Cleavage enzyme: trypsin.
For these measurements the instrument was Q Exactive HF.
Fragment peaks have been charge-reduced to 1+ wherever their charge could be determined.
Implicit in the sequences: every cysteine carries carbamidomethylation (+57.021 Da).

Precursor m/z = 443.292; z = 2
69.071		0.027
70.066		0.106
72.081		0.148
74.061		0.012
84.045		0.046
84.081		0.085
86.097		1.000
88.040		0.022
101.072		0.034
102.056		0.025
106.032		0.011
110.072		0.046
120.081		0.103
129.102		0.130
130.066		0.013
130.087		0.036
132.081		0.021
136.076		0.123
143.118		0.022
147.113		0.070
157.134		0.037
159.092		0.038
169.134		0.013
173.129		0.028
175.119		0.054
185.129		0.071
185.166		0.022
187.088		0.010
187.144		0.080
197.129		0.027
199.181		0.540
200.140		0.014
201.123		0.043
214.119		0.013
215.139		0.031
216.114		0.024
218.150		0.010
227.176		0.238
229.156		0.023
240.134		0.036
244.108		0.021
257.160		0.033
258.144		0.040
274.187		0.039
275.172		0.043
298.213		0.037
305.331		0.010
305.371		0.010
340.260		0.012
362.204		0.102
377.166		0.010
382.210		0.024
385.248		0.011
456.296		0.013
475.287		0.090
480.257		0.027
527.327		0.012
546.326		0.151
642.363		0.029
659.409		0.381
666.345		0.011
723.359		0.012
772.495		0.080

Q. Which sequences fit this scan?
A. ILLALSQK
Probability correct: 0.99

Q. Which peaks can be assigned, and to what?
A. immonium Q-17 at 84.05, immonium K-17 at 84.08, immonium L/I at 86.10, immonium Q at 101.07, y1-18 at 129.10, y1-17 at 130.09, y1 at 147.11, int. LA-28 at 157.13, int. LS-28 at 173.13, int. LA at 185.13, a2 at 199.18, int. LS at 201.12, b2 at 227.18, y2-18 at 257.16, y2-17 at 258.14, y2 at 275.17, int. LLA at 298.21, b3 at 340.26, y3 at 362.20, int. LALS at 385.25, y4 at 475.29, y5 at 546.33, y6 at 659.41, y7 at 772.50

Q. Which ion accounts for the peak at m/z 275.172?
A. m/z 275.172 is assigned as y2, that is, the last 2 residues (QK), charge 1+.